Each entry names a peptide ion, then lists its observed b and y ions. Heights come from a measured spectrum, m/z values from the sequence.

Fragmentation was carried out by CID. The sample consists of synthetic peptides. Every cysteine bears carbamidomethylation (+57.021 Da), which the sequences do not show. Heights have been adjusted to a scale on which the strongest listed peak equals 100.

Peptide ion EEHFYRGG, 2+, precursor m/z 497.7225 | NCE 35
289.162 6 y(3)+
368.680 100 y(6)++
396.151 10 b(3)+
431.696 7 b(6)++
433.201 10 y(7)++
452.225 32 y(4)+
460.206 2 b(7)++
543.220 4 b(4)+
599.294 37 y(5)+
706.283 1 b(5)+
736.353 7 y(6)+

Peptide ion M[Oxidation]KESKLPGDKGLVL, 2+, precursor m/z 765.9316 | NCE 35
276.138 4 b(2)+
405.180 5 b(3)+
492.212 3 b(4)+
501.750 3 b(9)++
520.329 1 y(10)++
529.371 14 y(5)+
563.845 2 y(11)++
565.797 4 b(10)++
594.308 2 b(11)++
620.307 11 b(5)+
628.366 2 y(12)++
644.398 3 y(6)+
650.850 46 b(12)++
692.414 5 y(13)++
700.384 100 b(13)++
701.419 19 y(7)+
733.391 76 b(6)+
798.472 45 y(8)+
830.444 1 b(7)+
911.556 11 y(9)+
1002.492 14 b(9)+
1039.651 2 y(10)+
1126.683 10 y(11)+
1130.587 4 b(10)+
1255.726 5 y(12)+

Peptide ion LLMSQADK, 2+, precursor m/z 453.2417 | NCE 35
227.175 29 b(2)+
262.140 1 y(2)+
274.637 2 y(5)++
333.177 1 y(3)+
340.158 3 y(6)++
358.216 3 b(3)+
396.700 3 y(7)++
445.248 11 b(4)+
548.267 17 y(5)+
644.344 1 b(6)+
679.308 100 y(6)+
759.371 2 b(7)+
792.392 5 y(7)+

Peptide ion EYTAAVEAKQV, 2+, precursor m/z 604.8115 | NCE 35
246.145 24 y(2)+
293.113 6 b(2)+
374.240 28 y(3)+
394.161 6 b(3)+
408.235 2 y(8)++
445.277 40 y(4)+
458.759 10 y(9)++
465.198 7 b(4)+
482.243 11 b(9)++
536.235 22 b(5)+
540.290 6 y(10)++
546.272 91 b(10)++
574.320 100 y(5)+
635.304 35 b(6)+
673.388 60 y(6)+
744.425 32 y(7)+
764.346 20 b(7)+
815.462 21 y(8)+
835.383 31 b(8)+
916.510 22 y(9)+
963.478 88 b(9)+
1091.537 28 b(10)+

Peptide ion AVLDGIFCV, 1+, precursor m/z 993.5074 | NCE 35
278.117 1 y(2)+
399.224 8 b(4)+
425.185 38 y(3)+
456.245 22 b(5)+
538.269 4 y(4)+
569.329 80 b(6)+
595.291 17 y(5)+
710.318 30 y(6)+
716.398 83 b(7)+
823.402 81 y(7)+
876.428 100 b(8)+

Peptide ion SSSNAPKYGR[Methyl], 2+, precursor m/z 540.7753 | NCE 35
175.071 4 b(2)+
189.135 4 y(1)+
246.156 7 y(2)+
317.687 4 y(5)++
353.206 2 y(6)++
376.146 5 b(4)+
409.219 16 y(3)+
410.227 15 y(7)++
418.201 1 b(8)++
447.183 19 b(5)+
453.743 34 y(8)++
497.259 13 y(9)++
537.314 1 y(4)+
634.367 100 y(5)+
705.404 19 y(6)+
819.447 9 y(7)+
835.394 3 b(8)+
892.416 6 b(9)+
906.479 5 y(8)+

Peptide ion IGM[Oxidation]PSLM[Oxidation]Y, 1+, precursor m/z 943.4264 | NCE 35
329.117 5 y(2)+
415.201 1 b(4)+
442.201 4 y(3)+
502.233 4 b(5)+
615.317 22 b(6)+
626.285 100 y(5)+
762.352 34 b(7)+
773.321 10 y(6)+
830.342 2 y(7)+

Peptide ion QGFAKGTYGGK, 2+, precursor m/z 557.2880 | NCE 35
186.087 3 b(2)+
204.134 6 y(2)+
261.156 20 y(3)+
291.648 4 y(6)++
333.156 20 b(3)+
391.214 6 y(8)++
404.193 10 b(4)+
424.219 23 y(4)+
455.725 17 b(9)++
464.748 54 y(9)++
484.235 24 b(10)++
493.259 18 y(10)++
525.267 11 y(5)+
532.288 6 b(5)+
582.288 100 y(6)+
710.383 28 y(7)+
781.420 35 y(8)+
910.442 3 b(9)+
928.489 20 y(9)+
967.463 10 b(10)+
985.510 6 y(10)+

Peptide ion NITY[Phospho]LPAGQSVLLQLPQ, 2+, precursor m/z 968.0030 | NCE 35
357.213 8 y(3)+
485.272 4 y(4)+
572.212 55 b(4)+
598.356 5 y(5)+
685.296 65 b(5)+
711.440 9 y(6)+
810.508 2 y(7)+
853.386 9 b(7)+
897.540 11 y(8)+
910.407 2 b(8)+
1025.599 1 y(9)+
1038.466 9 b(9)+
1082.620 11 y(10)+
1125.498 1 b(10)+
1224.566 10 b(11)+
1250.710 97 y(12)+
1337.650 11 b(12)+
1363.794 100 y(13)+
1450.734 10 b(13)+
1578.793 15 b(14)+
1606.824 2 y(14)+
1691.877 28 b(15)+

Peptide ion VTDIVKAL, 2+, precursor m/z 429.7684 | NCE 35
132.102 3 y(1)+
201.123 37 b(2)+
203.139 8 y(2)+
272.197 2 y(5)++
316.150 82 b(3)+
329.710 4 y(6)++
331.234 11 y(3)+
364.221 4 b(7)++
380.234 5 y(7)++
528.303 11 b(5)+
543.386 14 y(5)+
656.398 7 b(6)+
658.413 100 y(6)+
727.435 14 b(7)+
759.461 12 y(7)+

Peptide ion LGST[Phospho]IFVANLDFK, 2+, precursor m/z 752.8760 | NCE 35
294.181 10 y(2)+
409.208 12 y(3)+
439.159 3 b(4)+
522.292 7 y(4)+
533.800 1 y(9)++
552.243 6 b(5)+
624.307 1 y(10)++
636.335 22 y(5)+
667.823 3 y(11)++
696.334 12 y(12)++
699.311 5 b(6)+
707.372 43 y(6)+
798.380 6 b(7)+
806.441 38 y(7)+
869.417 3 b(8)+
953.509 100 y(8)+
983.460 2 b(9)+
1066.593 9 y(9)+
1096.544 5 b(10)+
1211.571 7 b(11)+
1358.639 1 b(12)+

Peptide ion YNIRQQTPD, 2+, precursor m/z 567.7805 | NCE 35
231.098 49 y(2)+
278.114 8 b(2)+
332.145 10 y(3)+
391.198 2 b(3)+
452.735 6 b(7)++
501.262 3 b(8)++
547.299 4 b(4)+
588.262 2 y(5)+
675.357 3 b(5)+
744.363 9 y(6)+
803.416 17 b(6)+
857.448 7 y(7)+
904.464 100 b(7)+

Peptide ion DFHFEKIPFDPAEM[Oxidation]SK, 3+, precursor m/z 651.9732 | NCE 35
234.145 7 y(2)+
263.103 2 b(2)+
274.119 4 b(4)++
338.640 4 b(5)++
339.660 11 y(6)++
381.180 6 y(3)+
397.173 2 y(7)++
400.162 18 b(3)+
402.687 3 b(6)++
459.229 10 b(7)++
470.708 3 y(8)++
507.756 15 b(8)++
510.223 6 y(4)+
519.234 42 y(9)++
547.230 8 b(4)+
575.776 24 y(10)++
581.260 13 y(5)+
638.803 100 b(10)++
639.824 61 y(11)++
676.273 4 b(5)+
678.313 67 y(6)+
687.330 4 b(11)++
704.345 13 y(12)++
722.848 5 b(12)++
777.879 37 y(13)++
787.370 9 b(13)++
793.340 20 y(7)+
804.367 12 b(6)+
846.409 12 y(14)++
860.887 55 b(14)++
904.403 18 b(15)++
917.452 30 b(7)+
919.943 8 y(15)++
940.408 6 y(8)+
1014.504 1 b(8)+
1037.461 20 y(9)+
1150.545 1 y(10)+
1161.573 2 b(9)+
1276.600 5 b(10)+